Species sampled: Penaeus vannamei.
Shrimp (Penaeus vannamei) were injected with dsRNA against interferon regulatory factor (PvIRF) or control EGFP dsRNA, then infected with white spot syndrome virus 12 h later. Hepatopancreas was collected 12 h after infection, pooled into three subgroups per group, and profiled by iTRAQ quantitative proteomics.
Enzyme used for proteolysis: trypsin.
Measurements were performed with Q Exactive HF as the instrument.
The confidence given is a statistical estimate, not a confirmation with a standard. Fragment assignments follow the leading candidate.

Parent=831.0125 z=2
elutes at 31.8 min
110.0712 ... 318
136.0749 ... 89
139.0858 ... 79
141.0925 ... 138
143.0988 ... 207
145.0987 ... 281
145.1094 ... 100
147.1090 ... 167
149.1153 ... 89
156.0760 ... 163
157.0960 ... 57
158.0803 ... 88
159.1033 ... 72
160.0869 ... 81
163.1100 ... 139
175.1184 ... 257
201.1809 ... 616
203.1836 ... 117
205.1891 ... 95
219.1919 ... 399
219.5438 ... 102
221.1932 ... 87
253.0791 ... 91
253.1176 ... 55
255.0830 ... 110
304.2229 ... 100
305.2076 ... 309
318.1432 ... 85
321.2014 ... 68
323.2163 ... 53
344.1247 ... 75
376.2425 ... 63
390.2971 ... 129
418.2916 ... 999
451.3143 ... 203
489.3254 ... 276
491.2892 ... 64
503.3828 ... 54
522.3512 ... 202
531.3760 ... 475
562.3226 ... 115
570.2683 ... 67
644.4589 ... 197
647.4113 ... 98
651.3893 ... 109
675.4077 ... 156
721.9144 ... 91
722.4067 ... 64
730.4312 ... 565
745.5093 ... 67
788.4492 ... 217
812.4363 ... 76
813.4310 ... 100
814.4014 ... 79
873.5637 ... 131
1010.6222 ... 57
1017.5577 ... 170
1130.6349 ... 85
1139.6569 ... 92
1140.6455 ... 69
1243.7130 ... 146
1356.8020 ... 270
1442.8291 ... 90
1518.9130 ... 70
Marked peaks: 451.3143 -> y1 +K[iTRAQ8plex]; 522.3512 -> y2 +A; 651.3893 -> y3 +E; 788.4492 -> y4 +H; 1017.5577 -> y6 +TQ; 1130.6349 -> y7 +I; 1243.7130 -> y8 +L; 418.2916 -> b1 +[iTRAQ8plex]-L; 531.3760 -> b2 +L; 644.4589 -> b3 +I; 745.5093 -> b4 +T; 873.5637 -> b5 +Q; 1010.6222 -> b6 +H; 1139.6569 -> b7 +E; 390.2971 -> a1; 503.3828 -> a2; 110.0712 -> imm(H); 305.2076 -> whole tag
First choice: [iTRAQ8plex]-LLITQHEAK[iTRAQ8plex]
Confidence: 0.99
Molecular formula: C61[13C]14H129N19[15N]2O20; Share of listed intensity explained: 38%; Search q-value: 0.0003; Precursor neutral mass: 1660.010 Da